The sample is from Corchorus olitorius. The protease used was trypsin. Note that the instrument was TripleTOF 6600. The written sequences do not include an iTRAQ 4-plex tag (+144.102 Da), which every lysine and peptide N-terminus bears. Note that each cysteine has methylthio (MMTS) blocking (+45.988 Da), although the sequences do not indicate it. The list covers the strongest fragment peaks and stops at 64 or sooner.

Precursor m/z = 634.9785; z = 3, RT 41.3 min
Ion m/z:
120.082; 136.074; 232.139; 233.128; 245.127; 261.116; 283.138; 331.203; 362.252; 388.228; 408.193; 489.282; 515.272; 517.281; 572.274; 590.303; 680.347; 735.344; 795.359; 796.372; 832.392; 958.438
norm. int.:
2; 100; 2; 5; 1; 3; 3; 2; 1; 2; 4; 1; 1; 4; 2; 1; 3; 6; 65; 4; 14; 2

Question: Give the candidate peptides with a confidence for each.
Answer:
1. SVGEYDYLPYFYSR - firm

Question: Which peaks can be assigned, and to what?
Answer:
imm. F: 120.08
imm. Y: 136.07
b1+: 232.14
y2-NH3+: 245.13
b2+: 331.20
b3+: 388.23
y3-NH3+: 408.19
b4+: 517.28
y4+: 572.27
b5+: 680.35
y5+: 735.34
b6+: 795.36
y6+: 832.39
b7+: 958.44

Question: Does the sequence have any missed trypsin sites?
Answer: No missed cleavages.

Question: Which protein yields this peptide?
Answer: monodehydroascorbate reductase (NADH) (COLO4_29787, A0A1R3HD85), residues 337 to 350.

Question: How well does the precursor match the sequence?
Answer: The calculated m/z equals 634.9725; accordingly, the error equals +9.4 ppm.

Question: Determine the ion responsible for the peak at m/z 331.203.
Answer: m/z 331.203 is assigned as b2+, that is, the first 2 residues (SV), charge 1+.